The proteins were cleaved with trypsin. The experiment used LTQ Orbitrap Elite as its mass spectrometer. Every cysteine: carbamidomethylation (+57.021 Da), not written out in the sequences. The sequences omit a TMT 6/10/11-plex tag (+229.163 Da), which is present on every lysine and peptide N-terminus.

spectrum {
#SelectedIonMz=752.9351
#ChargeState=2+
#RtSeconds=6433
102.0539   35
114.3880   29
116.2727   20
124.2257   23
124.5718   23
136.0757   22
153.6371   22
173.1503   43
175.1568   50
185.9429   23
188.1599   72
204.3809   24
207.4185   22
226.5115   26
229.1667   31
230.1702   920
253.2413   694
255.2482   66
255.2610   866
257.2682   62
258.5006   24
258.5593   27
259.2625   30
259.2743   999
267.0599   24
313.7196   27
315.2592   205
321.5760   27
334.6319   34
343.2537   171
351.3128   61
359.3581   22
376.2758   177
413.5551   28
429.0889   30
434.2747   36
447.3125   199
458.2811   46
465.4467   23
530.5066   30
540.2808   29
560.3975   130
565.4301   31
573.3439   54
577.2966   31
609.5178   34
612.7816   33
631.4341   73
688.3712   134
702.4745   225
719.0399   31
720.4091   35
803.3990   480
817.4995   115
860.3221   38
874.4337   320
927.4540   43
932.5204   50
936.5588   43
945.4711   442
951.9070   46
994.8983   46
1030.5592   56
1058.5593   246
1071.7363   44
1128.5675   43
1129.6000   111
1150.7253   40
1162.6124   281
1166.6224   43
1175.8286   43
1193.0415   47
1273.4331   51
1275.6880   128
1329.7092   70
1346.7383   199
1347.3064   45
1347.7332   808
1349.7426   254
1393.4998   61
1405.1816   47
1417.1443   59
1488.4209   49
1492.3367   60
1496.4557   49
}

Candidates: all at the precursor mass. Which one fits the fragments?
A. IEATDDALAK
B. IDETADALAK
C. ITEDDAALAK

Answer: C
b and y ions that find a matching peak: 10 for A, 13 for B and 16 for C.

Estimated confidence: 99%
Peak assignments:
m/z 376.2758: y(1)
m/z 447.3125: y(2)
m/z 560.3975: y(3)
m/z 631.4341: y(4)
m/z 702.4745: y(5)
m/z 817.4995: y(6)
m/z 932.5204: y(7)
m/z 1162.6124: y(9)
m/z 343.2537: b(1)
m/z 573.3439: b(3)
m/z 688.3712: b(4)
m/z 803.3990: b(5)
m/z 874.4337: b(6)
m/z 945.4711: b(7)
m/z 1058.5593: b(8)
m/z 1129.6000: b(9)
m/z 927.4540: b(7)-H2O
m/z 315.2592: a(1)
m/z 1030.5592: a(8)
m/z 102.0539: imm E
m/z 230.1702: whole tag